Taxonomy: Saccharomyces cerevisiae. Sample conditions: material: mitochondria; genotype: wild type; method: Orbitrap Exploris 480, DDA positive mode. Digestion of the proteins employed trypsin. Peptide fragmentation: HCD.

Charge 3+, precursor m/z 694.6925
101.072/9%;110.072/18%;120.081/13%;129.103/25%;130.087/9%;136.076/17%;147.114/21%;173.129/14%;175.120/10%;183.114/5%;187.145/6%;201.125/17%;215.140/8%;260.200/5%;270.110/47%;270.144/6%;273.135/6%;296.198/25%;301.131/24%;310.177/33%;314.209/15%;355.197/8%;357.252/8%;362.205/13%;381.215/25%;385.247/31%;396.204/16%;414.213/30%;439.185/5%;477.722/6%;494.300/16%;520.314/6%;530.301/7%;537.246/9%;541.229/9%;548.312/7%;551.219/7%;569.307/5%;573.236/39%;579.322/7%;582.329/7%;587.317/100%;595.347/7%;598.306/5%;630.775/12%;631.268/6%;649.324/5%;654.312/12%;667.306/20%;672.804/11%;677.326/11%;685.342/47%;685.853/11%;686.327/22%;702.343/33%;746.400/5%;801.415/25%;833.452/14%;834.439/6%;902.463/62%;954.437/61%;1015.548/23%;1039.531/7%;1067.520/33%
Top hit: HYLPSSPGDIITVDPQSGAK 0.99
Mods: none | Elemental formula: C92H144N24O31 | Share of listed intensity explained: 60% | Bond coverage: 11 of 19 | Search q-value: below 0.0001 | Organism: Saccharomyces cerevisiae | Neutral mass: 2081.056 Da | Stretches of unproven order: H1-Y2, P4-S5, S6-D9, P15-Q16, S17-A19
Marked peaks:
y6: 587.317
y9: 902.463
b9: 954.437
internal-PGD: 270.110
y7: 702.343
b10: 1067.520
b3: 414.213
y1-H2O: 129.103
y8: 801.415
internal-ITV-H2O: 296.198
b2: 301.131
y10: 1015.548
y1: 147.114
imm. H: 110.072
y2-NH3: 201.125
imm. Y: 136.076
b3-H2O: 396.204
internal-ITV: 314.209
y4: 362.205
y1-NH3: 130.087
internal-PSSPGD: 541.229
imm. Q: 101.072
internal-IT: 215.140
a10: 1039.531
a2: 273.135
b9 2+: 477.722
internal-IT-CO: 187.145
y6-H2O: 569.307
b5: 598.306